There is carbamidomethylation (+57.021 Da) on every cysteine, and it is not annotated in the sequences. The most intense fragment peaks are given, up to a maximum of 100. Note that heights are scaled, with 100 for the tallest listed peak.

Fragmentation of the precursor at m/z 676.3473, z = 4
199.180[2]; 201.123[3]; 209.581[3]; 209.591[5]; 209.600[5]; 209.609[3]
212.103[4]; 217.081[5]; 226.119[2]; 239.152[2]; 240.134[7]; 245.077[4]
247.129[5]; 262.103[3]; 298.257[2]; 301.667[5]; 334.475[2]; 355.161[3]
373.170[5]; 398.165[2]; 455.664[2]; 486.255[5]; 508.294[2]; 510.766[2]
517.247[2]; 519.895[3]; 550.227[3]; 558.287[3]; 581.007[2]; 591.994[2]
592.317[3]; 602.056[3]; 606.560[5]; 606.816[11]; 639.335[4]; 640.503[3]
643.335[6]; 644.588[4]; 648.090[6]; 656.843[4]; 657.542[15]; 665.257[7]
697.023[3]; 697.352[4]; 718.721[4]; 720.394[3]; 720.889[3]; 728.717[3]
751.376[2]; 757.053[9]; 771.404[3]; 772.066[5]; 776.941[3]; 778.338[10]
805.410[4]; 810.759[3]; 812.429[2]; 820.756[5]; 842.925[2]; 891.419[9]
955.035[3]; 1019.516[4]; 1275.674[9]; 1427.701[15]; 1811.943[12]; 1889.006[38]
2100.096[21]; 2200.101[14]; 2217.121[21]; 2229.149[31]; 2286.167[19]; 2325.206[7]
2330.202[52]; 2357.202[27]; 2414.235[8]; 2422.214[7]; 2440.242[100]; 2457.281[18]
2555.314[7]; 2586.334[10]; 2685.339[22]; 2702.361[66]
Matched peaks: 262.103 y2+ +NE | 550.227 y4+ +KC | 665.257 y5+ +D | 778.338 y6+ +L | 891.419 y7+ +I | 1019.516 y8+ +K | 1275.674 y10+ +KQ | 697.023 y17+++ | 2217.121 y18+ +Q | 2330.202 y19+ +L | 245.077 b2+ +DE | 373.170 b3+ +K | 486.255 b4+ +L | 592.317 b10++ | 656.843 b11++ +E | 1427.701 b12+ +D | 1811.943 b15+ +KQK | 2555.314 b21+ | 751.376 y12-H2O++ | 2200.101 y18-NH3+ | 355.161 b3-H2O+ | 217.081 a2+ | 2702.361 precursor+ | 517.247 internal-LDKC | 697.352 y17+++ iso1
Best candidate: DEKLQGK[Trimethyl]INDEDKQKILDKCNE
Confidence: more likely than not, 75%
Other candidates: -
Observed mass: 2701.360 Da

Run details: Taxon: Homo sapiens. Affinity- and ion-exchange-purified Sgk3 was reduced, alkylated with iodoacetamide, digested with GluC in urea/ammonium bicarbonate, and desalted on C18 stagetips. Nano-LC on a C18 column with a 60 min gradient, then data-dependent HCD on a Q Exactive HF or HF-X. Sample conditions: strain: HEK 293T cells (expression host); material: purified recombinant Sgk3 protein; extract: GluC digest. Digestion was done with Glu-C. Where isotope peaks gave a fragment's charge, it was converted to its singly charged m/z.